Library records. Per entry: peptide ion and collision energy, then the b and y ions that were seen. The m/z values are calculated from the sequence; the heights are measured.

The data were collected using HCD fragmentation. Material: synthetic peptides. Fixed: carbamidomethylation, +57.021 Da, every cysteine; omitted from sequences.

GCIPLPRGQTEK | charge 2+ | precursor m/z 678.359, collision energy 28
147.113 : 78 "y1",
218.059 : 820 "b2",
276.155 : 32 "y2",
331.143 : 158 "b3",
377.203 : 25 "y3",
408.222 : 24 "y7++",
426.231 : 5 "b8++",
428.196 : 41 "b4",
464.764 : 5 "y8++",
513.291 : 980 "y9++",
541.280 : 26 "b5",
562.283 : 9 "y5",
569.833 : 171 "y10++",
605.306 : 11 "b11++",
649.848 : 27 "y11++",
718.384 : 10 "y6",
794.434 : 9 "b7",
815.437 : 196 "y7",
851.456 : 7 "b8",
928.521 : 41 "y8",
979.514 : 25 "b9",
1025.574 : 1000 "y9",
1080.562 : 30 "b10",
1138.658 : 49 "y10",
1209.604 : 75 "b11"

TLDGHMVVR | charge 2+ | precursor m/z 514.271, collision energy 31
175.119 : 780 "y1",
215.139 : 208 "b2",
274.187 : 65 "y2",
321.181 : 152 "y5++",
330.166 : 27 "b3",
349.692 : 217 "y6++",
373.256 : 126 "y3",
407.205 : 491 "y7++",
463.747 : 269 "y8++",
504.296 : 359 "y4",
524.246 : 61 "b5",
641.355 : 143 "y5",
655.287 : 34 "b6",
698.377 : 386 "y6",
754.355 : 48 "b7",
813.404 : 1000 "y7",
926.488 : 28 "y8"

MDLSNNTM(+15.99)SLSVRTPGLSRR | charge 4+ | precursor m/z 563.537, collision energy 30
175.119 : 150 "y1",
247.075 : 577 "b2",
360.159 : 88 "b3",
443.597 : 22 "y12+++",
471.783 : 19 "y8++",
492.609 : 28 "y13+++",
526.291 : 119 "y14+++",
564.305 : 1000 "y15+++",
564.833 : 126 "y10++",
602.320 : 348 "y16+++",
631.330 : 1000 "y17+++",
664.891 : 137 "y12++",
669.025 : 401 "y18+++",
707.367 : 334 "y19+++",
738.409 : 90 "y13++",
788.933 : 103 "y14++",
845.954 : 68 "y15++",
902.976 : 33 "y16++",
946.492 : 72 "y17++"